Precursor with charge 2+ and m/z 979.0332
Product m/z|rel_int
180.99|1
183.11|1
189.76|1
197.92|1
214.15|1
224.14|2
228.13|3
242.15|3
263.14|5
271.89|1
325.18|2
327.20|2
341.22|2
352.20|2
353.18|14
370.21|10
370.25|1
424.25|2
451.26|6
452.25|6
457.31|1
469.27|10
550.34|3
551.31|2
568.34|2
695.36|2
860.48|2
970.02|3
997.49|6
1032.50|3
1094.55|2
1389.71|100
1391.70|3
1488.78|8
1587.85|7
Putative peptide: QLQVVPLFGDMQIELAR, fairly high, 90%
Mods: none | Calculated mass: 1956.0503 Da | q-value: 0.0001 | Neutral mass: 1956.052 Da
Matched peaks:
ion	m/z
y12	1389.71
y12²⁺	695.36
y13	1488.78
y14	1587.85
b2	242.15
b3	370.21
b4	469.27
b5	568.34
b2-H2O	224.14
b3-H2O	352.20
b3-NH3	353.18
b4-H2O	451.26
b4-NH3	452.25
b5-H2O	550.34
b5-NH3	551.31
a2	214.15
prec-H2O²⁺	970.02
int. QV	228.13
int. LQV	341.22
int. QVVP	424.25

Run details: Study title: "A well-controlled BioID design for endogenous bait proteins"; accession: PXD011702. The sample comes from Homo sapiens. Sample details: strain: HCT116; material: cells; treatment: doxorubicin and biotin; dose: doxorubicin 1 µM; biotin 50 µM; time: 24 h; medium: McCoy's 5A with dialyzed FBS; extract: streptavidin enrichment of biotinylated proteins. Proteolysis: trypsin. MS instrument: Q Exactive. Fragments with a clear isotope pattern were recalculated as singly charged ions.